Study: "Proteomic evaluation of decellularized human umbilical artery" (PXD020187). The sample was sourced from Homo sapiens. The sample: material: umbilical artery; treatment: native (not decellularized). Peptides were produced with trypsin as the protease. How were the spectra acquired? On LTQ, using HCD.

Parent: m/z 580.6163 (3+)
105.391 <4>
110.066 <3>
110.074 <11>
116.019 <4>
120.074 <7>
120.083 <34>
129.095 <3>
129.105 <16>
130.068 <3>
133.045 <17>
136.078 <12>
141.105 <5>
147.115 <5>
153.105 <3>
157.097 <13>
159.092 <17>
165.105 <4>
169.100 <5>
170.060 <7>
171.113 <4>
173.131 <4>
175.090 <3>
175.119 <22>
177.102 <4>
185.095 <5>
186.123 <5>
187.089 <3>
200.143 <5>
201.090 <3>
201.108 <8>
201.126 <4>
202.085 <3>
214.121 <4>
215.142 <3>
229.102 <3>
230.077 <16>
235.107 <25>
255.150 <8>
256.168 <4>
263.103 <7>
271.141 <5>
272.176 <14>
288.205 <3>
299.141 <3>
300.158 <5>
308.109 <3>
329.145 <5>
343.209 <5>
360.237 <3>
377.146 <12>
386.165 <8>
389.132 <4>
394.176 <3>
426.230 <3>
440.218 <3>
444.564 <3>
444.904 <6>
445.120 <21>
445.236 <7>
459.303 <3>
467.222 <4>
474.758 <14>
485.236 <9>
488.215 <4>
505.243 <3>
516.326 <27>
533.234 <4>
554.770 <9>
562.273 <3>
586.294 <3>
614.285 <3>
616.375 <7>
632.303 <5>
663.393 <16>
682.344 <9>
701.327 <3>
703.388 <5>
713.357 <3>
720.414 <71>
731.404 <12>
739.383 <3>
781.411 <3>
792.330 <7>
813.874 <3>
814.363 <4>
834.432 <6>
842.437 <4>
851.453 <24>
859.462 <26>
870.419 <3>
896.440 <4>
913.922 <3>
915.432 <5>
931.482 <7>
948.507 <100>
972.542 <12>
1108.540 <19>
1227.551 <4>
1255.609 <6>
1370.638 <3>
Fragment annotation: 948.507 y8, 720.414 y6, 120.083 immonium F, 516.326 y4, 235.107 internal DF-28, 851.453 y7, 175.119 y1, 1108.540 y9, 230.077 internal ND, 129.105 a2, 663.393 y5, 474.758 y8^2, 157.097 b2, 377.146 internal NDF, 554.770 y9^2, 485.236 b5, 386.165 internal GVND, 792.330 b7, 931.482 y8-17, 263.103 internal DF, 834.432 y7-17, 1255.609 y10, 329.145 internal VND, 632.303 b6, 703.388 y6-17, 271.141 internal GVN, 343.209 y2-17, 256.168 b3, 389.132 internal C(+57.02)PM, 467.222 b5-18, 360.237 y2, 308.109 internal FC(+57.02), 614.285 b6-18, 1370.638 y11, 870.419 parent^2, 459.303 y3, 229.102 internal PM, 426.230 y7^2
Call: VGVNDFC(+57.02)PMGFGVK(+57.02)R
Certainty: 0.90
Mods: carbamidomethylation on C7 and carbamidomethylation on K14
Calculated monoisotopic mass: 1738.8283 Da
Bonds covered: 13 of 14
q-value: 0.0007
Protein match: Biglycan (BGN, P21810)
Residues: 315-329
Taxon: Homo sapiens
Precursor neutral mass: 1738.827 Da
Order not fixed by the main ion series: V1-G2